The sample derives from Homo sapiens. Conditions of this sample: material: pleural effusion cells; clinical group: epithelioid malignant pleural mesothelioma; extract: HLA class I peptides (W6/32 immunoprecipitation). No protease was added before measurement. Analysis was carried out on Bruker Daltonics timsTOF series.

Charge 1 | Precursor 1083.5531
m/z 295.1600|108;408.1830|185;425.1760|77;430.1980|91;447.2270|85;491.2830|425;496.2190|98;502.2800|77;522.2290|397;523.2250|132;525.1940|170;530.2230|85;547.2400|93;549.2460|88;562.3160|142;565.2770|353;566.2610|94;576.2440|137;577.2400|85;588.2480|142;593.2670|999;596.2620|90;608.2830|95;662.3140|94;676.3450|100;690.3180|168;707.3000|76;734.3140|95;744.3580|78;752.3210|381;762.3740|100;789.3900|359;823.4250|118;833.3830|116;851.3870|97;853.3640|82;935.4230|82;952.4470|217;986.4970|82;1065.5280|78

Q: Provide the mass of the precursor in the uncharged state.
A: It comes to 1082.546 Da, via (m/z − 1.00728) × 1.

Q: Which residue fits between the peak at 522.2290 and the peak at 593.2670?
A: The gap comes to 71.0380. The residue that fits is alanine (A), residue mass 71.0371.

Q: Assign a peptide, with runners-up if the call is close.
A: PYFNAPVYL
Posterior probability: 0.99

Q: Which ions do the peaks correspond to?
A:
| m/z | ion |
|---|---|
| 295.16 | y2 |
| 408.18 | b3 |
| 425.18 | YFN internal |
| 430.20 | FNAP internal |
| 491.28 | y4 |
| 496.22 | YFNA internal |
| 522.23 | b4 |
| 523.23 | b4 13C |
| 562.32 | y5 |
| 565.28 | a5 |
| 576.24 | b5-NH3 |
| 577.24 | b5-NH3 13C |
| 593.27 | b5 |
| 662.31 | a6 |
| 676.35 | y6 |
| 690.32 | b6 |
| 789.39 | b7 |
| 823.43 | y7 |
| 935.42 | b8-NH3 |
| 952.45 | b8 |
| 986.50 | y8 |
| 1065.53 | prec-H2O |

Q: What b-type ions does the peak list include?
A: b3, b4, b5, b6, b7 and b8.

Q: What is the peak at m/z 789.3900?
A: m/z 789.3900 corresponds to b7, i.e. the first 7 residues (PYFNAPV), charge 1+.

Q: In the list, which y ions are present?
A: y2, y4, y5, y6, y7 and y8.

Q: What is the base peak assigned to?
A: What appears at m/z 593.2670 is b5, namely the first 5 residues (PYFNA), charge 1+.